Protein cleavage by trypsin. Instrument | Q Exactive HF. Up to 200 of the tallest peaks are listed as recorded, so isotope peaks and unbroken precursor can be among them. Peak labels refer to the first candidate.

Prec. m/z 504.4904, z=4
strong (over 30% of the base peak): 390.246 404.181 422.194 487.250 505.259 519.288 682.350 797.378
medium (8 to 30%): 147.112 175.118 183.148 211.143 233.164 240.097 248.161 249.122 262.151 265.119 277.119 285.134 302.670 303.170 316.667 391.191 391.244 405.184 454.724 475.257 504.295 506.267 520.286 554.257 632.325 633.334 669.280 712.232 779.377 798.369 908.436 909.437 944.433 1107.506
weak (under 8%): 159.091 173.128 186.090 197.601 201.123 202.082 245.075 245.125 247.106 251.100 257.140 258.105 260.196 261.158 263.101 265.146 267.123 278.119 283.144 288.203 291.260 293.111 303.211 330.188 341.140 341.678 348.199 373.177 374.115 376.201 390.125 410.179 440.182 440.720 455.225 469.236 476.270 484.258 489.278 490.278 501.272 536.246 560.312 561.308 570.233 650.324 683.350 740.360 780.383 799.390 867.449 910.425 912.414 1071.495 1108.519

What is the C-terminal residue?
The residue is lysine (K).

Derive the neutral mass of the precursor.
2013.932 Da, from (m/z − 1.00728) × 4.

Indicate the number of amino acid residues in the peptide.
15 residues long.

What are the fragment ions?
147.112 is y1, 183.148 is internal PL-28, 211.143 is internal PL, 233.164 is internal LF-28, 249.122 is internal FE-28, 257.140 is a2, 261.158 is internal LF, 263.101 is internal FD, 265.119 is internal EY-28, 267.123 is b2-18, 277.119 is internal FE, 278.119 is internal FE 13C, 285.134 is b2, 293.111 is internal EY, 303.211 is y2, 316.667 is b5^2, 341.678 is y5^2, 348.199 is internal HPL, 390.246 is y3, 404.181 is b3-18, 405.184 is b3-18 13C, 422.194 is b3, 440.182 is internal FEY, 454.724 is b7^2, 455.225 is b7^2 13C, 487.250 is internal PLFE, 501.272 is y4-18, 519.288 is y4, 536.246 is b8^2, 554.257 is y8^2, 632.325 is b5, 633.334 is b5 13C, 682.350 is y5, 683.350 is y5 13C, 779.377 is y6-18, 780.383 is y6-18 13C, 797.378 is y6, 908.436 is b7, 909.437 is b7 13C, 944.433 is y7, 1071.495 is b8, 1107.506 is y8

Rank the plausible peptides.
HFHPLFEYFDYESRK
Assignment confidence: 0.99